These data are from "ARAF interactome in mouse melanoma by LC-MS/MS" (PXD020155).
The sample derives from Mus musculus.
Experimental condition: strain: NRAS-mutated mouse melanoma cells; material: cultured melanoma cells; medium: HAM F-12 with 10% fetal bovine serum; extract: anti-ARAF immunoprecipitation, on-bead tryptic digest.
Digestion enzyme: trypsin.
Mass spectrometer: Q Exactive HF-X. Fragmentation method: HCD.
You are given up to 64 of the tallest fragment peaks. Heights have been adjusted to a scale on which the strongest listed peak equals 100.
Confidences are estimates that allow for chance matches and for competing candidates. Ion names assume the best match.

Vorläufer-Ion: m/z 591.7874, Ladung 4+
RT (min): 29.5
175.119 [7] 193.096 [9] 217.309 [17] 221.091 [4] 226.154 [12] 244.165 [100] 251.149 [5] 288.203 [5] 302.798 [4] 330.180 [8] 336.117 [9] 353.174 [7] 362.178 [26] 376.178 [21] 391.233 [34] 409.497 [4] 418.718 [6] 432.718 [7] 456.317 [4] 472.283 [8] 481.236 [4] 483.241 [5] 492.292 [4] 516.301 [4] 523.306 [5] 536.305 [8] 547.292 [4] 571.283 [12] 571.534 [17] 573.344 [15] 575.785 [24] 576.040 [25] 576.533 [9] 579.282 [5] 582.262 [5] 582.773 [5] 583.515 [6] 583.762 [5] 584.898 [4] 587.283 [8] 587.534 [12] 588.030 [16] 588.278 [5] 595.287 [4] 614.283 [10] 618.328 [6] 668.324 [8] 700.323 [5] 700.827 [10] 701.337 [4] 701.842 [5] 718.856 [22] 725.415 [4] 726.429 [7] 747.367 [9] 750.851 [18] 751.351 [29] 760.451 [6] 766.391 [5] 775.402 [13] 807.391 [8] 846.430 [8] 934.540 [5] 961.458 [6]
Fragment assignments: 175.12 y1 +R | 579.28 y9^2 | 700.32 y11^2 +NQ | 750.85 y12^2 +T | 807.39 y13^2 +L | 614.28 b5 | 751.35 b6 +H | 376.18 b6^2 | 432.72 b7^2 +L | 483.24 b8^2 +T | 718.86 y12-64^2 | 846.43 b7-18 | 595.29 b10-18^2 | 575.79 precursor-64^4 | 587.28 precursor-18^4 | 587.53 precursor-17^4 | 576.04 precursor-64^4 M+1
Matches:
1) EERQAHLTNQYM(ox)QRMASVR, more likely than not
2) EERQAHLTNQYMQRM(ox)ASVR, less likely
Source protein: Polyadenylate-binding protein 1 (Pabpc1, P29341); Position in protein: 372-390; Taxon: Mus musculus; Observed mass: 2363.120 Da